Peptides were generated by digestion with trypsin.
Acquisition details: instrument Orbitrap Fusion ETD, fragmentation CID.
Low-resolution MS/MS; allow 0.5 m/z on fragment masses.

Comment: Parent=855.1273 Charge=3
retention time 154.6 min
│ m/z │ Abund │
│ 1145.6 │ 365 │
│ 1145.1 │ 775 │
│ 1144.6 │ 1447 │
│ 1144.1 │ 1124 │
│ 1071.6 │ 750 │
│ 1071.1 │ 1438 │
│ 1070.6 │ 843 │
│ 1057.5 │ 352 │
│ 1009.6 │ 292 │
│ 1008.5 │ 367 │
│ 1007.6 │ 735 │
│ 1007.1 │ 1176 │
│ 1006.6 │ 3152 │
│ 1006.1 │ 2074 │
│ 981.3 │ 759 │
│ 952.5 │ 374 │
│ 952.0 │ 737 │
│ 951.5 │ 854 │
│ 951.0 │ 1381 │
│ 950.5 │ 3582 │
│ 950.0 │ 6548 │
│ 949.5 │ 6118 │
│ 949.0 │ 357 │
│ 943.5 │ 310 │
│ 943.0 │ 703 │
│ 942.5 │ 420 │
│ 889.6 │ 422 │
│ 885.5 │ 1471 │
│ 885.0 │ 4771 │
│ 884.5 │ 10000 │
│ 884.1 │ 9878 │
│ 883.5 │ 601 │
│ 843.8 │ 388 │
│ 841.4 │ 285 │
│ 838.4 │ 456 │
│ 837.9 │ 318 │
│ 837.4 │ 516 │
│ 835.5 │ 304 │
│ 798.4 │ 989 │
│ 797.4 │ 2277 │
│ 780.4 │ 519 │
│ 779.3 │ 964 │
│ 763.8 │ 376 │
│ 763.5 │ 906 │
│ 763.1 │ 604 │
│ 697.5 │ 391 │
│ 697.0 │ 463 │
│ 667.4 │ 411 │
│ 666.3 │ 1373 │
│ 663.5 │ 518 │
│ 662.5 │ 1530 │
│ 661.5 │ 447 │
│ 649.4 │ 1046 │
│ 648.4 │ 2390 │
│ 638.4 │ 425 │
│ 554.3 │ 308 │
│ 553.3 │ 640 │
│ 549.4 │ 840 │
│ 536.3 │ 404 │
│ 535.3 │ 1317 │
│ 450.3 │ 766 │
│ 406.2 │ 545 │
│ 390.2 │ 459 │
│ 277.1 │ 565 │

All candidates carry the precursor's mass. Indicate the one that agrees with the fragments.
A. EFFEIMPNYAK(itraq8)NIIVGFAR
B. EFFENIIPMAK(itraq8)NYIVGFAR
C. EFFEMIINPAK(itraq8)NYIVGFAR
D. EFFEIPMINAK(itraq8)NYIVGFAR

Answer A: EFFEIMPNYAK(itraq8)NIIVGFAR.

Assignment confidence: 0.99
Annotation: y4 = 450.3, y5 = 549.4, y6 = 662.5, y8 = 889.6, y9++ = 661.5, y10++ = 697.0, y12++ = 835.5, y13++ = 884.1, y14++ = 949.5, y15++ = 1006.6, y16++ = 1071.1, y17++ = 1144.6, y17+++ = 763.5, b2 = 277.1, b4 = 553.3, b5 = 666.3, b6 = 797.4, b11++ = 837.9, b15++ = 1057.5, b3-H2O = 406.2, b4-H2O = 535.3, b5-H2O = 648.4, b6-H2O = 779.3, b4-H2O isotope = 536.3, b4 isotope = 554.3, b5-H2O isotope = 649.4, y6 isotope = 663.5, b5 isotope = 667.4, b6-H2O isotope = 780.4, b6 isotope = 798.4